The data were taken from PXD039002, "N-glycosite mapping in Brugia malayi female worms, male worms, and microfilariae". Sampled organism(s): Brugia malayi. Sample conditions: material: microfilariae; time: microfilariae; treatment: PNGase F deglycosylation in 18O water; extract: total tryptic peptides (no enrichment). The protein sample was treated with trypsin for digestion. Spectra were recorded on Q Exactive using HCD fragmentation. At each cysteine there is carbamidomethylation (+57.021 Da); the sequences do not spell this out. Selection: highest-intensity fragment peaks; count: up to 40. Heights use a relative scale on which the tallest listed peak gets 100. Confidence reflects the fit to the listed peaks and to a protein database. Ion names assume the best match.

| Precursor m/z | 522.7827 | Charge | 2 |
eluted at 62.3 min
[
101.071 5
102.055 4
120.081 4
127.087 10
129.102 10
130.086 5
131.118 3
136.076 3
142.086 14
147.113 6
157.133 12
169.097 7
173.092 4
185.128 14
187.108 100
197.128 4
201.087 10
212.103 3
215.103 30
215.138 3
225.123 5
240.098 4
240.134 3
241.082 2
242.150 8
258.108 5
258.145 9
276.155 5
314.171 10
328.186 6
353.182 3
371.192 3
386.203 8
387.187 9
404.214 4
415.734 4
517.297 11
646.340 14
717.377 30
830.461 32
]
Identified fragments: y1 (147.113), y2 (276.155), y3 (404.214), y4 (517.297), y5 (646.340), y6 (717.377), y7 (830.461), y7^2 (415.734), b2 (215.103), b3 (328.186), y1-18 (129.102), y1-17 (130.086), y2-18 (258.145), y3-18 (386.203), y3-17 (387.187), a2 (187.108), internal LA-28 (157.133), internal AE-28 (173.092), internal LA (185.128), internal AE (201.087), internal QE-18 (240.098), internal LQ (242.150), internal QE (258.108), internal LAE (314.171), internal ELQ-18 (353.182), internal ELQ (371.192), imm Q (101.071), imm E (102.055)
Sequence: DVLAELQEK [confident, 99%]
PTMs: none | Chemical formula: C45H77N11O17 | Calculated monoisotopic mass: 1043.5499 Da | Mass error: +0.9 ppm | Bonds covered: 7 of 8 | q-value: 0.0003 | Precursor neutral mass: 1043.551 Da